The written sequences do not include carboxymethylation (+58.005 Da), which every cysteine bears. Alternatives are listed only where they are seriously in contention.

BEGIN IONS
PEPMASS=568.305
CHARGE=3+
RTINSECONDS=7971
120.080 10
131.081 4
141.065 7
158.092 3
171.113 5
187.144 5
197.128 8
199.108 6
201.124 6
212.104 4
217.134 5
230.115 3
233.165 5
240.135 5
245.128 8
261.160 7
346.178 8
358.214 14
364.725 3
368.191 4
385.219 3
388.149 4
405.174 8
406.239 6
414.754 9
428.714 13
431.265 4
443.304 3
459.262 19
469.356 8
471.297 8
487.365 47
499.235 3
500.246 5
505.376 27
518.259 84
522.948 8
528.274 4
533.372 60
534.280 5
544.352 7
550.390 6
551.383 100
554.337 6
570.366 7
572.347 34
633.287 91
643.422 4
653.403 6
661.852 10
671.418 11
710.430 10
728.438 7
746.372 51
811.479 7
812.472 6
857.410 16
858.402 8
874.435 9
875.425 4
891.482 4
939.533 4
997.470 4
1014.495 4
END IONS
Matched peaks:
imm. F	120.080
a2	171.113
b2	199.108
internal TQ-H2O	212.104
internal PF-CO	217.134
internal TQ	230.115
internal FL-CO	233.165
internal PF	245.128
internal FL	261.160
b3	346.178
internal PFL	358.214
internal DLR	385.219
y3-NH3	388.149
y3	405.174
y7-H2O++	428.714
a4	431.265
b4	459.262
internal PFLL	471.297
y4-H2O	500.246
y4	518.259
a5	544.352
b5-H2O	554.337
internal PFLLV	570.366
b5	572.347
y5	633.287
a6	643.422
b6-H2O	653.403
b6	671.418
b7-H2O	710.430
b7	728.438
y6	746.372
b8-H2O	811.479
y7-NH3	857.410
y7	874.435
b9-H2O	939.533
y9-H2O	1014.495
Candidate: TPFLLVGTQIDLRDD (99%)
Modified residues: none; Theoretical neutral mass: 1701.8938 Da; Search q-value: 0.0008; Protein match: Cell division control protein 42 homolog (CDC42, P60953); Measured neutral mass: 1701.893 Da; Cleavage: one end was not made by the enzyme; Residues whose order the peaks leave open: T1-P2, R13-D15

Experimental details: Biological source: Homo sapiens. BioID proximity labelling in immortalized human podocytes with BirA-tagged RhoA, Rac1 and Cdc42 baits. Baits cover wild-type, nucleotide-free and constitutively active forms to map interactors of each nucleotide state. Sample conditions: material: immortalized podocytes, streptavidin pulldown; treatment: BioID bait Cdc42; genotype: wild type. Digestion enzyme: trypsin. The data come from Orbitrap Fusion.